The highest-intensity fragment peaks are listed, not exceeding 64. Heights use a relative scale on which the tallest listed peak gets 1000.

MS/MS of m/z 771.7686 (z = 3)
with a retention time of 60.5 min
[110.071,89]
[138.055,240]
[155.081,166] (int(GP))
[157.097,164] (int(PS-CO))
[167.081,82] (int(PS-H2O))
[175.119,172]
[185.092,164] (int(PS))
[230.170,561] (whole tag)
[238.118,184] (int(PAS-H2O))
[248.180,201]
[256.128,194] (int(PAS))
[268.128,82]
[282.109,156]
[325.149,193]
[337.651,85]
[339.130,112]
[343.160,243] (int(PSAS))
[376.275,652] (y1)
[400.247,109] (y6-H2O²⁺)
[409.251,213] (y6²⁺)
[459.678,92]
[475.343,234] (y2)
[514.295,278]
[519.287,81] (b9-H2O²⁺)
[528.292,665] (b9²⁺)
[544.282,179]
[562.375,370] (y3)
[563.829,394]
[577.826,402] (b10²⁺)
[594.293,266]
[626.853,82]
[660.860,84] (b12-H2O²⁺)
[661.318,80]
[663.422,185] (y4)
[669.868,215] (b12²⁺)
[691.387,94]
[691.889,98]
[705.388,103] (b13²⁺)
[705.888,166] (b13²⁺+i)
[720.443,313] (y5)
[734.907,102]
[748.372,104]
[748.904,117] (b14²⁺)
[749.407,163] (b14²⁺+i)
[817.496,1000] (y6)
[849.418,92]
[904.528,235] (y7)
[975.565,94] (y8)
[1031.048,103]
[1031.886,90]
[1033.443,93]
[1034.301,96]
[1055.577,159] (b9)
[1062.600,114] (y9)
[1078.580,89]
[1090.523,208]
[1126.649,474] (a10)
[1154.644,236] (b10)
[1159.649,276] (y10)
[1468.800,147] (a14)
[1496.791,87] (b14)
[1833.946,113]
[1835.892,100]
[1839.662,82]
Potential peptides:
1. [+229.1629]-TQGR[+14.0157]GGPASVPSASPGTSVK[+229.1629]	0.75

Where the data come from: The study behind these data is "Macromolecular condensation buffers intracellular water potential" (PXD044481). Taxonomy: Mus musculus. Recorded for this sample: material: primary lung fibroblasts; tmt channels: control, hypoosmotic, hyperosmotic, low temperature, high temperature (duplicates) mixed in one run. Proteins were cut into peptides with trypsin. Spectra were recorded on Q Exactive using HCD fragmentation.